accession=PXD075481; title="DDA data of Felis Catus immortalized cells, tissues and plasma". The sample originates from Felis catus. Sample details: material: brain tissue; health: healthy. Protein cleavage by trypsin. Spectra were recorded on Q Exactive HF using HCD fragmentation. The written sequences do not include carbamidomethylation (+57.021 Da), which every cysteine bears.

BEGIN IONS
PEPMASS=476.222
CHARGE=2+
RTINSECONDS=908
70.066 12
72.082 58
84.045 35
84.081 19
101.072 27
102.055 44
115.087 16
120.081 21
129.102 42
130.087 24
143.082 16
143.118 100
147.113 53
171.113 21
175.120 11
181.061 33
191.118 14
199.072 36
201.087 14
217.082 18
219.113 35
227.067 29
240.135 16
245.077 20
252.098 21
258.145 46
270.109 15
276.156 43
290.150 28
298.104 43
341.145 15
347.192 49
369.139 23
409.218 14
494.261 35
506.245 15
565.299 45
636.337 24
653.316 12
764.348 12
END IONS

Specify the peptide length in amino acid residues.
9 residues.

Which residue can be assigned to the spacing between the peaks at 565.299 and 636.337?
The interval measures 71.038 and matches alanine (A), residue mass 71.037.

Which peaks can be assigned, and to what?
147.113 -> y1, 276.156 -> y2, 347.192 -> y3, 494.261 -> y4, 565.299 -> y5, 636.337 -> y6, 245.077 -> b2, 129.102 -> y1-H2O, 130.087 -> y1-NH3, 258.145 -> y2-H2O, 227.067 -> b2-H2O, 298.104 -> b3-H2O, 369.139 -> b4-H2O, 102.055 -> a1, 217.082 -> a2, 115.087 -> int(AA-CO), 143.082 -> int(AA), 191.118 -> int(AF-CO), 201.087 -> int(AE), 219.113 -> int(AF), 290.150 -> int(AAF), 84.045 -> immonium E-H2O, 84.081 -> immonium K-NH3, 120.081 -> immonium F

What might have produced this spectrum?
EDAAAFAEK, 0.99

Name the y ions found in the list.
y1, y2, y3, y4, y5 and y6.

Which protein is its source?
NADH dehydrogenase [ubiquinone] iron-sulfur protein 4, mitochondrial (NDUFS4, A0ABI7XQT1), residues 132 to 140.

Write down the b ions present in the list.
b2.